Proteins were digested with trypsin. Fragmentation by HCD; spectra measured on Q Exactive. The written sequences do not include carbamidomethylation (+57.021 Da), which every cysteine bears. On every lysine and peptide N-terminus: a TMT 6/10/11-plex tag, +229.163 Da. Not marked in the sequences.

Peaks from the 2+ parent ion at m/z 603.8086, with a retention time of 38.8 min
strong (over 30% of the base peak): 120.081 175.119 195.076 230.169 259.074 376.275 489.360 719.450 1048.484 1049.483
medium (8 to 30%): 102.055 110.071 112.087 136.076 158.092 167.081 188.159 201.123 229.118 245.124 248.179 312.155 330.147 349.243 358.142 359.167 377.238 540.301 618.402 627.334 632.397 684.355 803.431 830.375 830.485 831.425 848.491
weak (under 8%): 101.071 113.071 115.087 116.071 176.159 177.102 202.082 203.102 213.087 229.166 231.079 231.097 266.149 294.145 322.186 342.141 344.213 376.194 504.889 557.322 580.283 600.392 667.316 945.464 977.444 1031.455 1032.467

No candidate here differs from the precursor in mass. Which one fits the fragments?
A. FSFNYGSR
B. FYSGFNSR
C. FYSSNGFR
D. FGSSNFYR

FYSGFNSR, candidate B. Matched b and y fragment ions: 4 for A, 11 for B, 8 for C and 3 for D.

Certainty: 99%
What each peak is: imm(R-NH3) at 112.087 | imm(F) at 120.081 | imm(Y) at 136.076 | y1-NH3 at 158.092 | y1 at 175.119 | cleaved tag at 230.169 | y2-NH3 at 245.124 | a1 at 349.243 | y3-NH3 at 359.167 | y3 at 376.194 | b1 at 377.238 | b2 at 540.301 | y5 at 580.283 | b3 at 627.334 | y6 at 667.316 | b4 at 684.355 | a5 at 803.431 | y7 at 830.375 | b5 at 831.425 | b6 at 945.464